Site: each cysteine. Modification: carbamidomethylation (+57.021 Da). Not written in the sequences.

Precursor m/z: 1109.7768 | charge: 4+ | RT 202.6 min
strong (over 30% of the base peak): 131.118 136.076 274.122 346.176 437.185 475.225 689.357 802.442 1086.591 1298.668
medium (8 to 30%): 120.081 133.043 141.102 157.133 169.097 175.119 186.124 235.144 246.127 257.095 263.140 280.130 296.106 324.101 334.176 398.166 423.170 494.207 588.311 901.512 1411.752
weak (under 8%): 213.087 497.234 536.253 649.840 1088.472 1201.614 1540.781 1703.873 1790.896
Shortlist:
1. KLCYVALDFENEMATAASSSSLEKSYELPDGQVITIGNER (high)
PTMs: only the fixed ones | Calculated mass: 4435.1199 Da | Precursor error: -9.4 ppm | Bonds covered: 13 of 39 | Neutral mass: 4435.078 Da | Residues whose order the peaks leave open: K1-K24, G31-Q32, G37-E39
Fragment annotation:
  120.081 F immonium
  133.043 C(cam) immonium
  136.076 Y immonium
  175.119 y1
  213.087 internal PD
  235.144 internal YV-CO
  246.127 internal LC-CO
  263.140 internal YV
  274.122 internal LC
  296.106 internal CY-CO
  324.101 internal CY
  334.176 internal YVA
  398.166 internal PDGQ
  423.170 internal CYV
  437.185 internal LCY
  475.225 y4
  494.207 internal CYVA
  497.234 internal PDGQV
  536.253 internal LCYV
  588.311 y5
  649.840 y12++
  689.357 y6
  802.442 y7
  901.512 y8
  1086.591 y10
  1201.614 y11
  1298.668 y12
  1411.752 y13
  1540.781 y14
  1703.873 y15
  1790.896 y16

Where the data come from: Sampled organism(s): Homo sapiens. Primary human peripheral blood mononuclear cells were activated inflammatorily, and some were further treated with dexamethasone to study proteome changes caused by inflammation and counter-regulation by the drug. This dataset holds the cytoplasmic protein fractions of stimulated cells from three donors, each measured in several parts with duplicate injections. The sample: material: peripheral blood mononuclear cells; treatment: inflammatory stimulation; extract: cytoplasmic protein fraction; method: Q Exactive, shotgun LC-MS/MS. Which fragmentation method? HCD.